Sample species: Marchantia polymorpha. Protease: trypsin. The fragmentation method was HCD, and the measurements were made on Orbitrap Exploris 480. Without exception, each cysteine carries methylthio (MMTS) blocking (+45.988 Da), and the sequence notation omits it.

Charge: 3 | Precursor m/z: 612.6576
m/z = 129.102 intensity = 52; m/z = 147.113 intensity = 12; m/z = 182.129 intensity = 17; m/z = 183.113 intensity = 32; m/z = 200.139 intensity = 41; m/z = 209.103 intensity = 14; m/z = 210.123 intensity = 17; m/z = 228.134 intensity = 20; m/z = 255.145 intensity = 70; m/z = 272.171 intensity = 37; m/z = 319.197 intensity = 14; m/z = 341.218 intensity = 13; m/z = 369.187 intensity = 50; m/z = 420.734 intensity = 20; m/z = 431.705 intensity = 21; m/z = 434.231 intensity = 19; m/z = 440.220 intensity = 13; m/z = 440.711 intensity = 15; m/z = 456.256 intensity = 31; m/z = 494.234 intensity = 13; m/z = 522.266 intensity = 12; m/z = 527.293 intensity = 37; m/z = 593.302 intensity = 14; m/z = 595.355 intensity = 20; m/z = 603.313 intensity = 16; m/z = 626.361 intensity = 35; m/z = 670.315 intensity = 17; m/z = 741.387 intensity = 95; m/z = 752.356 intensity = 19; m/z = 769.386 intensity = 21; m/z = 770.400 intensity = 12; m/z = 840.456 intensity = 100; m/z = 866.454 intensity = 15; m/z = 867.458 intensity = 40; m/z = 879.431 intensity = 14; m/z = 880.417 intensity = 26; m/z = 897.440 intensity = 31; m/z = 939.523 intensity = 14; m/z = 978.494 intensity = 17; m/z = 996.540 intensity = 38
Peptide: QVKPSDNAGVVDVAHATK
Probability correct: 99%
PTMs: none | Explained intensity: 69% | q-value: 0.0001 | Source protein: Uncharacterized protein (AXG93_399s1250, A0A176WL04) | Location: 1311-1328 | Taxon: Marchantia polymorpha
Fragment annotation: 129.102 (y1-H2O); 147.113 (y1); 200.139 (a2); 209.103 (int. AH); 210.123 (b2-H2O); 228.134 (b2); 255.145 (y5-H2O++); 319.197 (y3); 420.734 (y8++); 440.220 (b9-H2O++); 440.711 (b9-NH3++); 456.256 (y4); 527.293 (y5); 626.361 (y6); 741.387 (y7); 752.356 (b7-NH3); 769.386 (b7); 840.456 (y8); 879.431 (b9-H2O); 880.417 (b9-NH3); 897.440 (b9); 939.523 (y9); 978.494 (b10-H2O); 996.540 (y10)